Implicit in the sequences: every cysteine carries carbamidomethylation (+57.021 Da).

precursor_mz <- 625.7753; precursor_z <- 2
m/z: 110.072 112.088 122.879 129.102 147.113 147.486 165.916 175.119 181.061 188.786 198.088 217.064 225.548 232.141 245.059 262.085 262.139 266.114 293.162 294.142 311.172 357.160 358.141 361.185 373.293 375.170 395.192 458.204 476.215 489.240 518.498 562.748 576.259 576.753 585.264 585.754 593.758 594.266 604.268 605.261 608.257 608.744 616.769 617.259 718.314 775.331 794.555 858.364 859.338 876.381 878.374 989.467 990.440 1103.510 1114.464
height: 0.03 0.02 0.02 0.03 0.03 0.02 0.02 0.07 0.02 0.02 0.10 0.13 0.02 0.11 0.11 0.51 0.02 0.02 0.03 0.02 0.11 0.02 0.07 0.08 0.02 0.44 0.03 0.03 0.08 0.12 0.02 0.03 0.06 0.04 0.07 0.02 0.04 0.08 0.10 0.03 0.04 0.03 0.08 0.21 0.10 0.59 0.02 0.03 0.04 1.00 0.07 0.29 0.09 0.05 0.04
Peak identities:
- imm(R-NH3), 112.09
- y1+, 175.12
- b2-CH4SO+, 198.09
- y2+, 232.14
- b2-NH3+, 245.06
- b2+, 262.09
- b3-CH4SO+, 311.17
- b3-H2O+, 357.16
- b3-NH3+, 358.14
- y3+, 361.19
- b3+, 375.17
- b4-H2O+, 458.20
- b4+, 476.22
- y4+, 489.24
- y5+, 604.27
- parent-H2O++, 616.77
- parent-NH3++, 617.26
- y6+, 718.31
- y7+, 775.33
- y8-H2O+, 858.36
- y8+, 876.38
- y9+, 989.47
- y10+, 1103.51
Peptide: M[+15.9949]NLTGNDQEGR [secure, 99%]
Mods: oxidation on M1; Chemical formula: C47H79N17O21S; Precursor mass error: +0.3 ppm; Intensity explained: 78%; Source protein: MAX gene-associated protein (MGA, Q8IWI9); Observed mass: 1249.536 Da; Residues the ladder does not order: none

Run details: Material from Homo sapiens was analysed. Sample conditions: strain: U2OS; treatment: hydroxyurea; time: 24 h; extract: His10-SUMO-2 conjugate purification (denaturing). Protein digestion was performed with trypsin. The technique used to fragment the peptides was HCD.